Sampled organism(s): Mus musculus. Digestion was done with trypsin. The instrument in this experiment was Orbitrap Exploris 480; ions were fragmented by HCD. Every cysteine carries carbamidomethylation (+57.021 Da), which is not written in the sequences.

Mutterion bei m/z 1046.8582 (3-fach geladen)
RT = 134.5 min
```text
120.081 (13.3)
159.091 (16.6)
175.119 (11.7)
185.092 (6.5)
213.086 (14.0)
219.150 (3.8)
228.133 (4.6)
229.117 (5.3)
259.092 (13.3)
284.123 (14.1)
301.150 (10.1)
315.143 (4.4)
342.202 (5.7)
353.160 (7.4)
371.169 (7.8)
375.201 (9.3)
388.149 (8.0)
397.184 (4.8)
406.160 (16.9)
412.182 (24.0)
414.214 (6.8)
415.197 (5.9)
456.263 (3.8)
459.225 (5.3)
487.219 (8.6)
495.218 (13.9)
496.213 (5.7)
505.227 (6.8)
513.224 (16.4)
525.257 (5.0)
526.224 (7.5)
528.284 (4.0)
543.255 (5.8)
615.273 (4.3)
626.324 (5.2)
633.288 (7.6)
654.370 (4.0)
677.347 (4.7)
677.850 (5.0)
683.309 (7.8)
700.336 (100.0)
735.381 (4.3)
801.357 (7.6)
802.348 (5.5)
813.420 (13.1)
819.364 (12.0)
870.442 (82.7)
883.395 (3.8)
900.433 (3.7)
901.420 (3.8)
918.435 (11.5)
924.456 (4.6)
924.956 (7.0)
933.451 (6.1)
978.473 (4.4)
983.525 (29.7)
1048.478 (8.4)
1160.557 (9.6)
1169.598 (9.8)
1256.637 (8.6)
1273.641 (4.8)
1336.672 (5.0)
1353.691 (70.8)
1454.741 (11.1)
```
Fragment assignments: {"imm(F)": 120.081, "imm(W)": 159.091, "y1": 175.119, "internal-PS": 185.092, "internal-PD": 213.086, "internal-VQ": 228.133, "internal-VE": 229.117, "b2": 259.092, "internal-PDA": 284.123, "internal-AQT": 301.150, "internal-QW": 315.143, "internal-VEL": 342.202, "internal-PSW-H2O": 353.160, "internal-PSW": 371.169, "y3": 375.201, "b3-H2O": 388.149, "internal-PNNA": 397.184, "b3": 406.160, "internal-PDAQ": 412.182, "internal-VQW": 414.214, "internal-WVE": 415.197, "b4-H2O": 487.219, "b4": 505.227, "internal-PNNAE": 526.224, "internal-WVEL": 528.284, "internal-QWVE": 543.255, "b5-H2O": 615.273, "b5": 633.288, "y12++": 677.347, "y12++ iso1": 677.850, "y6-NH3": 683.309, "y6": 700.336, "b6-H2O": 801.357, "b6-NH3": 802.348, "y7": 813.420, "b6": 819.364, "y8": 870.442, "b7": 918.435, "y17-H2O++": 924.456, "y17-H2O++ iso1": 924.956, "y17++": 933.451, "y9": 983.525, "b9": 1160.557, "y10": 1169.598, "y11": 1256.637, "b10": 1273.641, "y12-NH3": 1336.672, "y12": 1353.691, "y13": 1454.741}
Candidate: EEFVQWVELLPDAQTPSWLGLPNNAER (near certain, 99%)
Calculated mass: 3137.5458 Da; Residues whose order the peaks leave open: E8-L9, P11-Q14, P22-N24, A25-E26